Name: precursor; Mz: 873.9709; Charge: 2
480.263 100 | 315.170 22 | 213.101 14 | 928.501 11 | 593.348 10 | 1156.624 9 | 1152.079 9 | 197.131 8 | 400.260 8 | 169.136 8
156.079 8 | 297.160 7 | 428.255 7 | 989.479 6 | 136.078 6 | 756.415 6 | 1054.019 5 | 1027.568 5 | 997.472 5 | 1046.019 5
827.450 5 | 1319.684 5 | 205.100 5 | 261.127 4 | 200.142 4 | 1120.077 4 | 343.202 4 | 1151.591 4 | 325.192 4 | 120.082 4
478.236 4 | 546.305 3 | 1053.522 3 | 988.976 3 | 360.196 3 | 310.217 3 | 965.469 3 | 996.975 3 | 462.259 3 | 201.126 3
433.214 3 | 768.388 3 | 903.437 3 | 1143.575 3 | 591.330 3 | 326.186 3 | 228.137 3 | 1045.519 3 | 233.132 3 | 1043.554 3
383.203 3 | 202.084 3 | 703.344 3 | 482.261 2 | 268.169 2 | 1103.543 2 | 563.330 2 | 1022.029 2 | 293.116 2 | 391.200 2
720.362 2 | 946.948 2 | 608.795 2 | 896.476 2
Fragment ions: 156.08 = y1 +H, 213.10 = y2 +G, 326.19 = y3 +I, 480.26 = y5 +PG, 593.35 = y6 +I, 756.42 = y7 +Y, 827.45 = y8 +A, 928.50 = y9 +T, 1027.57 = y10 +V, 1156.62 = y11 +E, 1319.68 = y12 +Y, 201.13 = b2 +LS, 315.17 = b3 +N, 428.26 = b4 +L, 720.36 = b6 +YE, 297.16 = b3-H2O, 703.34 = b6-NH3, 400.26 = a4, 200.14 = int. NL-CO, 202.08 = int. SN, 228.14 = int. NL, 268.17 = int. IPG, 293.12 = int. YE, 325.19 = int. PGIG, 391.20 = int. NLY, 478.24 = int. SNLY, 136.08 = immonium Y
Hits:
#1 LSNLYEVTAYIPGIGH - 0.99
Mods: none; Monoisotopic mass: 1745.8988 Da; Error: +16.3 ppm; Bonds covered: 13 of 15; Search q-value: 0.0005; Species: Leuconostoc gelidum; Observed mass: 1745.927 Da

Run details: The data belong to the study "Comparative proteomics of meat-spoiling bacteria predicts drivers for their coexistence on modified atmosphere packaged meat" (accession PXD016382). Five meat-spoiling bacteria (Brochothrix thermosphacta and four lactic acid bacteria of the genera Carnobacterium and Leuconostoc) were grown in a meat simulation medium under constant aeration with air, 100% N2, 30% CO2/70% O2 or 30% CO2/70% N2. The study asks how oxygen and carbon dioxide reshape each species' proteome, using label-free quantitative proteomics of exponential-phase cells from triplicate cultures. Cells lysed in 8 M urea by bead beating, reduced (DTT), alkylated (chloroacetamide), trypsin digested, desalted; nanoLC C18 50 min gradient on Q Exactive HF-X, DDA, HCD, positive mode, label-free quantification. Digested with trypsin. Spectra were acquired by HCD fragmentation; the instrument was Q Exactive HF-X.